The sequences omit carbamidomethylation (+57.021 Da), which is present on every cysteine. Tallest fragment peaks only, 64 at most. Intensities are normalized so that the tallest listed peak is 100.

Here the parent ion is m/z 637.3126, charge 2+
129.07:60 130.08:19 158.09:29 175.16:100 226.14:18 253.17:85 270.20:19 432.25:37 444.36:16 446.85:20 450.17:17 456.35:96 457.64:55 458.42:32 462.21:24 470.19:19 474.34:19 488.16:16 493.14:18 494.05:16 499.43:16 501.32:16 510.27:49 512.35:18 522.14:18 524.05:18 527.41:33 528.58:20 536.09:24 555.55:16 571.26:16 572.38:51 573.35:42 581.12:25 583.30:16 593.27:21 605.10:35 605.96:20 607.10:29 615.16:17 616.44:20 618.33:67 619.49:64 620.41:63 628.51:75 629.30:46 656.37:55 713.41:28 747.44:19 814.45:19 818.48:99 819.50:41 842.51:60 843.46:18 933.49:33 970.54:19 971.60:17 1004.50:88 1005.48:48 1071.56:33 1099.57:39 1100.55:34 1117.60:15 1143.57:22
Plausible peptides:
* LRADAEGEQER - confident
Elemental formula: C50H84N18O21; Matched intensity: 53%; Cleavages seen: 10 of 10; Protein match: Dynein heavy chain, putative (30J2.85, Q585U4); Location: 557-567; Species: Trypanosoma brucei; Precursor neutral mass: 1272.611 Da; Stretches of unproven order: none
Fragment ions: 175.16 is y1, 432.25 is y3, 618.33 is y5, 747.44 is y6, 818.48 is y7, 933.49 is y8, 1004.50 is y9, 581.12 is y10^2+, 270.20 is b2, 456.35 is b4, 527.41 is b5, 656.37 is b6, 713.41 is b7, 842.51 is b8, 970.54 is b9, 1099.57 is b10, 158.09 is y1-NH3, 1143.57 is y10-NH3, 253.17 is b2-NH3, 814.45 is a8, 628.51 is prec-H2O^2+, 819.50 is y7 13C, 843.46 is b8 13C, 1005.48 is y9 13C, 1100.55 is b10 13C

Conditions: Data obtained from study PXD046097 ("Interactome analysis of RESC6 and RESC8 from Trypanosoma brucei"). The sample was sourced from Trypanosoma brucei. Sample details: strain: procyclic form 29-13; material: mitochondrial extract; extract: streptavidin pulldown of biotinylated proteins; genotype: RESC8-TurboID, RESC14 RNAi. Proteolysis: trypsin. Acquisition details: instrument Orbitrap Fusion Lumos, fragmentation HCD. Expect fragment mass errors of up to 0.5 m/z.